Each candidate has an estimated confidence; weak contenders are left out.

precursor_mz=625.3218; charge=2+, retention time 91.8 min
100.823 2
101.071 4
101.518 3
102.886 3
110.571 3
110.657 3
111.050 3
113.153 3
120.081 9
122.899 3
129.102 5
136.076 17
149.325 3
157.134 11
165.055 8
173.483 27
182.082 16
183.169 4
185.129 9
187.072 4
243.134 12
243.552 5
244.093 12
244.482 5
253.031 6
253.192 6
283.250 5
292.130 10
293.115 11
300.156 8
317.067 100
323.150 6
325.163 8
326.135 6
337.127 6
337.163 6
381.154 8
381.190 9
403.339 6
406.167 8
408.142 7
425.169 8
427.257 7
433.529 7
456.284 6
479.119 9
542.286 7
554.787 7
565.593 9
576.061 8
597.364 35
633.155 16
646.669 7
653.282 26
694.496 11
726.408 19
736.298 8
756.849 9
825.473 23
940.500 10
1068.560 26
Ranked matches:
1. ALLEGLEVDQY (confident, 99%)
Molecular formula: C56H88N12O20; Theoretical neutral mass: 1248.6238 Da; Share of listed intensity explained: 38%; Bonds covered: 7 of 10; Precursor neutral mass: 1248.629 Da; Order not fixed by the main ion series: A1-L2, L3-E4, G5-L6
Annotation:
| m/z | ion |
|---|---|
| 101.071 | imm(Q) |
| 136.076 | imm(Y) |
| 157.134 | a2 |
| 182.082 | y1 |
| 185.129 | b2 |
| 292.130 | y2-H2O |
| 293.115 | y2-NH3 |
| 300.156 | int. LEG |
| 408.142 | y3-NH3 |
| 425.169 | y3 |
| 427.257 | b4 |
| 597.364 | b6 |
| 653.282 | y5 |
| 726.408 | b7 |
| 825.473 | b8 |
| 940.500 | b9 |
| 1068.560 | b10 |

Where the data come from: Organism of origin: Homo sapiens. Sample conditions: run type: fraction series; strain: SK-N-MC expressing HLA-A*02:01; material: cells; health: Ewing sarcoma; treatment: untreated; extract: HLA class I peptides (bb7.2 immunoprecipitation); fraction: 6. Which protease was used? None; the peptides were measured undigested. Recorded on Orbitrap Fusion.